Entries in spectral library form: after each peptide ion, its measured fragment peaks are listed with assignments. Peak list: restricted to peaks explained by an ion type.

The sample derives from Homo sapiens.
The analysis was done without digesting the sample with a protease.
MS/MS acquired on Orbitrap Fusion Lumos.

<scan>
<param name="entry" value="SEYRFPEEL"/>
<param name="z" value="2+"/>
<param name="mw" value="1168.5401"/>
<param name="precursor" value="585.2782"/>
<mzs>102.055 120.081 132.103 136.076 189.088 217.083 227.104 243.135 261.146 356.147 467.242 469.231 487.242 536.249 634.311 655.323 683.318 752.376 780.371 790.413 881.419 891.402 909.414 935.466 953.476 1010.461 1020.446 1038.456 1064.508 1082.520</mzs>
<intensities>0.053 0.029 0.155 0.136 0.215 0.177 0.041 0.259 0.031 0.053 0.018 0.023 0.079 0.156 0.040 0.105 0.342 0.015 0.070 0.096 0.209 0.041 1.000 0.090 0.638 0.187 0.067 0.840 0.015 0.022</intensities>
<ion>"imm. E" "imm. F" "y1" "imm. Y" "a2" "b2" "internal PE" "y2-H2O" "y2" "internal PEE" "internal YRF" "y4-H2O" "y4" "b4" "y5" "a5" "b5" "a6" "b6" "y6" "a7" "b7-H2O" "b7" "y7-H2O" "y7" "a8" "b8-H2O" "b8" "y8-H2O" "y8"</ion>
</scan>
Confidence: very high

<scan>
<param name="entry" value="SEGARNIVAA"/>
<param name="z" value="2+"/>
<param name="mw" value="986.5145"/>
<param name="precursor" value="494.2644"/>
<mzs>102.055 161.093 189.088 217.083 355.684 484.217 615.287 700.376 728.372 771.450 799.446 827.440 870.481 898.478</mzs>
<intensities>0.122 0.291 0.093 0.091 0.030 0.139 0.153 0.683 1.000 0.290 0.454 0.987 0.038 0.101</intensities>
<ion>"imm. E" "y2" "a2" "b2" "b7-H2O++" "b5-NH3" "b6" "a7" "b7" "y8" "a8" "b8" "a9" "b9"</ion>
</scan>
Confidence: very high

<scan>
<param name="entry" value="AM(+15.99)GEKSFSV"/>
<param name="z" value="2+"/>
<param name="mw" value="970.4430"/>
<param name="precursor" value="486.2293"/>
<mzs>118.087 120.081 155.082 205.119 219.081 402.200 567.316 620.274 703.343 735.369 739.347 749.331 753.381 767.342 836.363 836.418 854.374 900.417</mzs>
<intensities>0.166 0.120 0.147 0.316 0.146 0.099 0.097 0.064 0.065 0.118 0.129 0.044 1.000 0.174 0.126 0.160 0.187 0.182</intensities>
<ion>"y1" "imm. F" "b2-CH4SO" "y2" "b2" "internal GEKS" "y5" "b6" "b7-CH4SO" "y7-H2O" "a7" "b7-H2O" "y7" "b7" "b8-H2O" "y8-CH4SO" "b8" "y8"</ion>
</scan>
Confidence: very high

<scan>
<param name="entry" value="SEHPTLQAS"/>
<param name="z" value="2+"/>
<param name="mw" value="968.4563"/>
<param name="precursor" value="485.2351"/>
<mzs>101.071 102.055 106.050 110.072 159.077 177.088 189.088 200.104 217.083 235.120 242.151 276.625 287.136 305.147 312.193 336.131 354.142 440.252 511.289 534.233 552.243 598.322 637.333 647.317 665.328 735.381 736.367 765.392 775.377 776.360 793.387 836.430 846.414 847.398 864.424</mzs>
<intensities>0.092 0.016 0.204 0.067 0.094 0.302 0.025 0.017 0.022 0.026 0.029 0.017 0.043 0.018 0.020 0.058 0.285 0.092 0.028 0.101 0.244 0.032 0.301 0.284 0.627 0.032 0.021 0.131 0.137 0.050 1.000 0.042 0.017 0.070 0.251</intensities>
<ion>"imm. Q" "imm. E" "y1" "imm. H" "y2-H2O" "y2" "a2" "internal QA" "b2" "internal HP" "internal LQ" "b5++" "y3-H2O" "y3" "internal PTL" "b3-H2O" "b3" "internal PTLQ" "internal PTLQA" "b5-H2O" "b5" "y6-H2O" "a6" "b6-H2O" "b6" "y7-H2O" "y7-NH3" "a7" "b7-H2O" "b7-NH3" "b7" "a8" "b8-H2O" "b8-NH3" "b8"</ion>
</scan>
Confidence: very high